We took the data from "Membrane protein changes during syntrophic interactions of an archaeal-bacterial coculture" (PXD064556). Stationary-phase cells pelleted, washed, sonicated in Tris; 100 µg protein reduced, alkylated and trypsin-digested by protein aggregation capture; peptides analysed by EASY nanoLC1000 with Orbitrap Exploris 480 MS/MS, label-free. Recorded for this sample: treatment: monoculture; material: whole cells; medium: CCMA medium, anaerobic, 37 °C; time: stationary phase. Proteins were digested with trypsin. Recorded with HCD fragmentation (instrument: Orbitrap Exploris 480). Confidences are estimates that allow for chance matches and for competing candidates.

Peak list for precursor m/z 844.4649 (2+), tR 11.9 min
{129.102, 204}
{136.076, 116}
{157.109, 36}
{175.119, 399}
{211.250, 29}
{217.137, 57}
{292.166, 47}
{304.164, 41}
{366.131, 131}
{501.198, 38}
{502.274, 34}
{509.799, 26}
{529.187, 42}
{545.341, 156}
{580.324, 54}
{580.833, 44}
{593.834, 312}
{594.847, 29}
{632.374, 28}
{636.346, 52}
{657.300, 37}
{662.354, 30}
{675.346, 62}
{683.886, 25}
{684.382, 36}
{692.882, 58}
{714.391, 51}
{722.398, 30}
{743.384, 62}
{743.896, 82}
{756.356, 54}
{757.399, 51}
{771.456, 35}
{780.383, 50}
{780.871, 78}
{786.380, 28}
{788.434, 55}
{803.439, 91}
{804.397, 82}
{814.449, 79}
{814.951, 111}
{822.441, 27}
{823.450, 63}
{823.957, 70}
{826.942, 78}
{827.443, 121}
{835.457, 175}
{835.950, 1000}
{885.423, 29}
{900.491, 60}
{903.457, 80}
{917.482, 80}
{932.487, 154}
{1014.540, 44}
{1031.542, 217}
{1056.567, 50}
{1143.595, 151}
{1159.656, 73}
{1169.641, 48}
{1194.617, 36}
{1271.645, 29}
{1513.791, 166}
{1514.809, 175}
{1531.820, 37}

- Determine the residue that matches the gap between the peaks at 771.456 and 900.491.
  Subtraction gives 129.035, which matches the residue mass of glutamate (E) (129.043).

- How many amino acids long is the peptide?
  Residues: 13.

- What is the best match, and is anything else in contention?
  MLKELRENEKIER
ID confidence: firm

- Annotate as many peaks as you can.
  y1-H2O (157.109); y1 (175.119); a2 (217.137); y2 (304.164); b4 (502.274); y4 (545.341); y9²⁺ (593.834); b10²⁺ (636.346); b11-H2O²⁺ (683.886); b11-NH3²⁺ (684.382); b11²⁺ (692.882); y11²⁺ (722.398); b12²⁺ (757.399); b6 (771.456); y6 (788.434); precursor-H2O²⁺ (835.457); precursor-NH3²⁺ (835.950); b7 (900.491); y7 (917.482); b8 (1014.540); b9 (1143.595); y9-NH3 (1169.641); b12 (1513.791)

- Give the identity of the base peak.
  The peak at m/z 835.950 comes from precursor-NH3²⁺, that is, the whole peptide after loss of ammonia.

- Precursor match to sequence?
  Compared with the calculated m/z (844.4616), the error amounts to +3.9 ppm.

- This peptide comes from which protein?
  Large ribosomal subunit protein eL19 (rpl19e, Q6LXD5, Methanococcus maripaludis), residues 104 to 116.